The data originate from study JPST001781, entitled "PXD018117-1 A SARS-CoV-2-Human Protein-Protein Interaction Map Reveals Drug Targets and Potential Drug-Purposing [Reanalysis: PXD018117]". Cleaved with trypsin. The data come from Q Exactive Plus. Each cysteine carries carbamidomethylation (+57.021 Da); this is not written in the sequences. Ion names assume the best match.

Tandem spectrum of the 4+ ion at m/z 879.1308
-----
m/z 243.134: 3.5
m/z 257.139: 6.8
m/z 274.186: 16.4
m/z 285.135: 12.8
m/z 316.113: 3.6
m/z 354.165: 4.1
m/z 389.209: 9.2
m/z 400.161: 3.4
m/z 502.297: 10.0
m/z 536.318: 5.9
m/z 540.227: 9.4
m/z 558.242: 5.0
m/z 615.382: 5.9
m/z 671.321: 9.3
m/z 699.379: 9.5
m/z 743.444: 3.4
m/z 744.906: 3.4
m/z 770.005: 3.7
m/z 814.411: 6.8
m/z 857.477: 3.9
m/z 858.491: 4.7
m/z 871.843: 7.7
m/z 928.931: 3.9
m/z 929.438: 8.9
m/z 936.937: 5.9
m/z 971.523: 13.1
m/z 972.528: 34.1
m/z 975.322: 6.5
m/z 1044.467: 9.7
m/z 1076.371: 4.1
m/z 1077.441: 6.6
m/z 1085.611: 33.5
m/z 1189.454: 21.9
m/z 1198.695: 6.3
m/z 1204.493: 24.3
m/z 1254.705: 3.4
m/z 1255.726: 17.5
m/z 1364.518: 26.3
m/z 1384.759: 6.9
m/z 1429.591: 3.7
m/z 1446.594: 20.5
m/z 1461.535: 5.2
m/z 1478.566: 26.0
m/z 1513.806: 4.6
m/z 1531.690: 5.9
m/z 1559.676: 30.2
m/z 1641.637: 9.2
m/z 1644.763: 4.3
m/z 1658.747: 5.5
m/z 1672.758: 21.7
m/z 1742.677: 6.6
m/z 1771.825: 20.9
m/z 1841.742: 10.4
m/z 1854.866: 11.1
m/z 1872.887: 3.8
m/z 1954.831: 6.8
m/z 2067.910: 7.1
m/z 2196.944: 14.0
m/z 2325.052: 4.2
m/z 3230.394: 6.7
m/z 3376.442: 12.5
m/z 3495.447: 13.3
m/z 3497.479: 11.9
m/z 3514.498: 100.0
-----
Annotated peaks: [(536.318, "y_4"), (699.379, "y_5 +Y"), (814.411, "y_6 +D"), (929.438, "y_7 +D"), (1044.467, "y_8 +D"), (1204.493, "y_9 +C"), (1364.518, "y_10 +C"), (1478.566, "y_11 +N"), (1641.637, "y_12 +Y"), (1742.677, "y_13 +T"), (871.843, "y_13^2+"), (1841.742, "y_14 +V"), (1954.831, "y_15 +L"), (2067.910, "y_16 +I"), (2196.944, "y_17 +E"), (2325.052, "y_18 +K"), (3376.442, "y_27"), (285.135, "b_2 +HF"), (400.161, "b_3 +D"), (975.322, "b_8"), (1076.371, "b_9 +T"), (1189.454, "b_10 +L"), (1446.594, "b_12 +KE"), (1559.676, "b_13 +I"), (1672.758, "b_14 +L"), (1771.825, "b_15 +V"), (1872.887, "b_16 +T"), (936.937, "b_16^2+"), (1461.535, "y_11-NH3"), (1854.866, "b_16-H2O"), (257.139, "a_2"), (1531.690, "a_13"), (1644.763, "a_14"), (243.134, "internal-EI")]
Leading candidate: HFDEGNCDTLKEILVTYNCCDDDYFNKK
Reliability: 0.99
Modifications: only the fixed ones
Chemical formula: C150H221N39O53S3
Cleavages seen: 20 of 27
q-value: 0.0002
Neutral mass: 3512.494 Da